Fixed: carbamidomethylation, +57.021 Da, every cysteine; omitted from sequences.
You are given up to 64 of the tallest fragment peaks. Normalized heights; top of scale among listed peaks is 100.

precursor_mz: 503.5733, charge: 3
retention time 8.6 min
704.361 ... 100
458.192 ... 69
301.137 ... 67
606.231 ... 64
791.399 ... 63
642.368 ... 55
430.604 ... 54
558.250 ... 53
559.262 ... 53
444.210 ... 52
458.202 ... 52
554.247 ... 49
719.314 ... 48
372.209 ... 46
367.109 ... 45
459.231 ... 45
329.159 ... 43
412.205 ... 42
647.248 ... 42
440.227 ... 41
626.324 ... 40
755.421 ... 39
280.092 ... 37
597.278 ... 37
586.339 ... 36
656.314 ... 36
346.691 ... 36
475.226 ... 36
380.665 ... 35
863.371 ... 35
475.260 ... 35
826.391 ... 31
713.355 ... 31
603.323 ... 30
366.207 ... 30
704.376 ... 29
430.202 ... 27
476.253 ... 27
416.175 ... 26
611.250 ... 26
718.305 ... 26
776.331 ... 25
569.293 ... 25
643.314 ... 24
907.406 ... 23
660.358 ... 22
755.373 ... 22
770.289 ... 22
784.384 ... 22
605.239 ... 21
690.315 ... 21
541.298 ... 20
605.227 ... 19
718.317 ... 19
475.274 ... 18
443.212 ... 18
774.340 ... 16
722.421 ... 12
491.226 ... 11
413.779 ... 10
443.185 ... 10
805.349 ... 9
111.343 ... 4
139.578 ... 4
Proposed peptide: GRDEM(+15.99)LSTQQATR
Conf.: highly likely
Formula: C58H101N21O24S | Calculated mass: 1507.7049 Da | Backbone bonds with an ion: 7 of 12 | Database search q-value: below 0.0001 | Protein: PML-RARA-regulated adapter molecule 1 (Pram1, Q6BCL1) | Measured neutral mass: 1507.698 Da
Interpreted peaks: 329.16 [b3], 430.20 [a4], 458.20 [b4], 475.26 [y4], 603.32 [y5], 605.24 [b5], 704.38 [y6], 718.32 [b6], 791.40 [y7], 805.35 [b7]

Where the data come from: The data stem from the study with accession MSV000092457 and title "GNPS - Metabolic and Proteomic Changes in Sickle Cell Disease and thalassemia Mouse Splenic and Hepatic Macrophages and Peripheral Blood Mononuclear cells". The biological source of the sample is Mus musculus. Sample conditions: material: spleen macrophages; health: beta-thalassemia; genotype: Hbbth3/+ (heterozygous beta1/beta2 globin deletion). The protein sample was treated with trypsin for digestion. Data were collected on timsTOF Pro 2.